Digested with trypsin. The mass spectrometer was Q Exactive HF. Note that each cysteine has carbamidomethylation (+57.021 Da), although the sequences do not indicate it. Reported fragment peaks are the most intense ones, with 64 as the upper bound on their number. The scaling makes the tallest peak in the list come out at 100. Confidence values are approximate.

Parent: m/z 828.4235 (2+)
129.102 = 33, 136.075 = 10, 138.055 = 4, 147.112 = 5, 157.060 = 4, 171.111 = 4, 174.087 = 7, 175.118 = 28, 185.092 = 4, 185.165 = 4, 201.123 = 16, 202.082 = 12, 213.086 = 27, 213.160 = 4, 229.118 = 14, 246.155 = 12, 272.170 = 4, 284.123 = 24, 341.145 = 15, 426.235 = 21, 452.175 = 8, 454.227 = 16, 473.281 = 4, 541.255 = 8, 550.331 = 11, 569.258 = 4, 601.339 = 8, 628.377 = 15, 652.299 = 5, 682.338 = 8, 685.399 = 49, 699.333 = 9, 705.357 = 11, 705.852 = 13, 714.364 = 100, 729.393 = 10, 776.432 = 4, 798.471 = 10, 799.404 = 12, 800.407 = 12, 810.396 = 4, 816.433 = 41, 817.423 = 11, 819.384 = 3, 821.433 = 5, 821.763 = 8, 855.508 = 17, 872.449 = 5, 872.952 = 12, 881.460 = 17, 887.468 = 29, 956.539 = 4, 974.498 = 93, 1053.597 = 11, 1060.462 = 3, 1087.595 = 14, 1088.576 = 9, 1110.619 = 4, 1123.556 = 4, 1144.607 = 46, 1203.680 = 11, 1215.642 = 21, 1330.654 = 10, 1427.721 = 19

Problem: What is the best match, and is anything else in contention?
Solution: VEPDAGLSASQQNLAR (firm)

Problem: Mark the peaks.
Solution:
171.11 → internal GL
175.12 → y(1)
185.09 → internal PD-CO
201.12 → a(2)
213.09 → internal PD
229.12 → b(2)
246.16 → y(2)
284.12 → internal PDA
341.15 → internal PDAG
454.23 → internal PDAGL
473.28 → y(4)
569.26 → b(6)
601.34 → y(5)
682.34 → b(7)
705.36 → y(14)-H2O++
705.85 → y(14)-NH3++
714.36 → y(14)++
729.39 → y(6)
799.40 → y(7)-NH3
800.41 → y(7)-NH3 isotope
816.43 → y(7)
887.47 → y(8)
974.50 → y(9)
1144.61 → y(11)
1215.64 → y(12)
1427.72 → y(14)

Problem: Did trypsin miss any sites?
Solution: No missed sites.

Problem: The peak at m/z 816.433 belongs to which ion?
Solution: The peak at m/z 816.433 is y(7): the last 7 residues (SQQNLAR), charge 1+.